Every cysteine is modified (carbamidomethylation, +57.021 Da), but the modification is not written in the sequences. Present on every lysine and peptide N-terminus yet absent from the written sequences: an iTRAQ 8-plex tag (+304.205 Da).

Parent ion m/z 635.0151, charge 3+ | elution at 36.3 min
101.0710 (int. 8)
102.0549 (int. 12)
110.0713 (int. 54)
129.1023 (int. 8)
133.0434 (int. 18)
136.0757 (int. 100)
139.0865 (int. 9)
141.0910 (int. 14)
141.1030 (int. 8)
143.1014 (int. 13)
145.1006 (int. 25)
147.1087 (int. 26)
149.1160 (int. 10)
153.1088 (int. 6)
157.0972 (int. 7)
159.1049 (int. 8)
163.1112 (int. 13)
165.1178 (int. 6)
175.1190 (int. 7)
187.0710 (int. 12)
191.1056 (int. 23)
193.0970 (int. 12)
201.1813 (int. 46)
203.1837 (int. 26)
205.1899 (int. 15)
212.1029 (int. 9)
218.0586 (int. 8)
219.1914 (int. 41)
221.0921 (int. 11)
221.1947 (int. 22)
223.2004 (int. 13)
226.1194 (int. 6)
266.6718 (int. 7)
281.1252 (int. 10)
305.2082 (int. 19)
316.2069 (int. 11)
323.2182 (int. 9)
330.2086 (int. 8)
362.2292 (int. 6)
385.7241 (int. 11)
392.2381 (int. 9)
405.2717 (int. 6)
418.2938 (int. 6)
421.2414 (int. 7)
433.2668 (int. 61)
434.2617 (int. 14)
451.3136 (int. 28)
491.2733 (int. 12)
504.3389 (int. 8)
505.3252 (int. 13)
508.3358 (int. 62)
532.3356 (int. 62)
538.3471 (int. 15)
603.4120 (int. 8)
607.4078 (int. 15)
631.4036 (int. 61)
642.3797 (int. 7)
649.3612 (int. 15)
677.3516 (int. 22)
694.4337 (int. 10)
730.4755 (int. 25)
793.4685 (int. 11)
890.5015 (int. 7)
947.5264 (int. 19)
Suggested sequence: QVVVCGYGEVGK
ID confidence: highly likely
Modified residues: only the fixed ones
Cleavages seen: 10 of 11
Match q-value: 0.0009
Neutral mass: 1902.023 Da
Order not fixed by the main ion series: G8-E9
Labelled peaks:
101.0710 (int. 8) Imm-Q
102.0549 (int. 12) Imm-E
110.0713 (int. 54) none
129.1023 (int. 8) int VG-CO
133.0434 (int. 18) Imm-C(cam)
136.0757 (int. 100) Imm-Y
139.0865 (int. 9) none
141.0910 (int. 14) none
141.1030 (int. 8) none
143.1014 (int. 13) none
145.1006 (int. 25) none
147.1087 (int. 26) none
149.1160 (int. 10) none
153.1088 (int. 6) none
157.0972 (int. 7) int VG
159.1049 (int. 8) none
163.1112 (int. 13) none
165.1178 (int. 6) none
175.1190 (int. 7) none
187.0710 (int. 12) int GE
191.1056 (int. 23) none
193.0970 (int. 12) int GY-CO
201.1813 (int. 46) none
203.1837 (int. 26) none
205.1899 (int. 15) none
212.1029 (int. 9) none
218.0586 (int. 8) int CG
219.1914 (int. 41) none
221.0921 (int. 11) int GY
221.1947 (int. 22) none
223.2004 (int. 13) none
226.1194 (int. 6) none
266.6718 (int. 7) none
281.1252 (int. 10) none
305.2082 (int. 19) tag ion
316.2069 (int. 11) none
323.2182 (int. 9) none
330.2086 (int. 8) none
362.2292 (int. 6) none
385.7241 (int. 11) none
392.2381 (int. 9) none
405.2717 (int. 6) a1
418.2938 (int. 6) none
421.2414 (int. 7) none
433.2668 (int. 61) b1
434.2617 (int. 14) none
451.3136 (int. 28) y1
491.2733 (int. 12) none
504.3389 (int. 8) a2
505.3252 (int. 13) none
508.3358 (int. 62) y2
532.3356 (int. 62) b2
538.3471 (int. 15) none
603.4120 (int. 8) a3
607.4078 (int. 15) y3
631.4036 (int. 61) b3
642.3797 (int. 7) none
649.3612 (int. 15) none
677.3516 (int. 22) y10-H2O^2
694.4337 (int. 10) none
730.4755 (int. 25) b4
793.4685 (int. 11) y5
890.5015 (int. 7) b5
947.5264 (int. 19) b6

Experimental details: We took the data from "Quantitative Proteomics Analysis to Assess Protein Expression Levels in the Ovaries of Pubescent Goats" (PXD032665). Organism of origin: Capra hircus. The peptides come from proteins digested with trypsin. Instrument: Q Exactive HF.